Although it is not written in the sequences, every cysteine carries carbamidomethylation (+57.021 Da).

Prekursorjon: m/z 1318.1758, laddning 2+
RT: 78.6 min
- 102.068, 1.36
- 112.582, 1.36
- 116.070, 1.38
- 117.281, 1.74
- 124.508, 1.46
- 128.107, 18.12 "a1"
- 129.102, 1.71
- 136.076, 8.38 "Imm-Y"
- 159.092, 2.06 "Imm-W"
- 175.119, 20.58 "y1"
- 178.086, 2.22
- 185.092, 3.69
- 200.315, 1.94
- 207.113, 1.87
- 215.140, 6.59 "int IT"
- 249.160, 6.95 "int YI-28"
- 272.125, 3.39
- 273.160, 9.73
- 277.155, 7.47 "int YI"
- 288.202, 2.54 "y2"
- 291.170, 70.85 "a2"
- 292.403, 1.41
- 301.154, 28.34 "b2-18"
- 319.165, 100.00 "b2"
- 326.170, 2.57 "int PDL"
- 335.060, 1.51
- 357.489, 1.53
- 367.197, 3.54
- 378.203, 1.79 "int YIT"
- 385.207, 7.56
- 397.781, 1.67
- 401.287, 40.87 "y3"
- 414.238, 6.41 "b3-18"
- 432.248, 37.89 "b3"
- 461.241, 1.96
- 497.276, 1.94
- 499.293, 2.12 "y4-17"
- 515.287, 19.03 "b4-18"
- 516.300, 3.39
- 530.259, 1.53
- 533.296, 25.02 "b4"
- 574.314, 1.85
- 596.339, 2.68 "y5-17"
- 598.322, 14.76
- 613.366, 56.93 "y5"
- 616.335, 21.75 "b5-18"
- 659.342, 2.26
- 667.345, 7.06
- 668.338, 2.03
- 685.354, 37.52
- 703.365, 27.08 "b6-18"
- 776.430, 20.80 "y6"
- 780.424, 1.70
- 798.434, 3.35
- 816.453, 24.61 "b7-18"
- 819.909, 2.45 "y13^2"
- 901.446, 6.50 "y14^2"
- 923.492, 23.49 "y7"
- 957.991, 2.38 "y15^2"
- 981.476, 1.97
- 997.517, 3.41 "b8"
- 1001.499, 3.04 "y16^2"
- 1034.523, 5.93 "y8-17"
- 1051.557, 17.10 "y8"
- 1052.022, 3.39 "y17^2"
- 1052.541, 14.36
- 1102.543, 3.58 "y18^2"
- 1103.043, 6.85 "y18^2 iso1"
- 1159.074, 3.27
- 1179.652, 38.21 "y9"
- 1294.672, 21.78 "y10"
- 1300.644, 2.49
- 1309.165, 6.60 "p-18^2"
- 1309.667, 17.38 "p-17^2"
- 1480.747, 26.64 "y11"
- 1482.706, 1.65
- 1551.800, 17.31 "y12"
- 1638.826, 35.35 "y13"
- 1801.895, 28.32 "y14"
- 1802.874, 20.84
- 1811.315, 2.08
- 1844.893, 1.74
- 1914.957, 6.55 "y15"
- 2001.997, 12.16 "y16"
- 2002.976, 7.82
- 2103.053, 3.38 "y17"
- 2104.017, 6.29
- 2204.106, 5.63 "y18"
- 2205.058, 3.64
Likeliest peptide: [Acetyl]-LYITTSLYSAWDKQFYPDLIR (prob. 85%)
Modified residues: acetylation on the N-terminus | Bonds covered: 18 of 20 | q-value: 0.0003 | Residues the ladder does not order: L1-Y2, P17-D18

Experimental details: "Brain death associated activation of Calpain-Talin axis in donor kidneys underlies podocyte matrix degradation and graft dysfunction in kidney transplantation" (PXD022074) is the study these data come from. Biological source: Homo sapiens. Conditions of this sample: run type: fraction series; material: kidney cortex biopsy, pooled; fraction: gel slice 13. Proteolytic enzyme: trypsin. These spectra were measured on Q Exactive HF.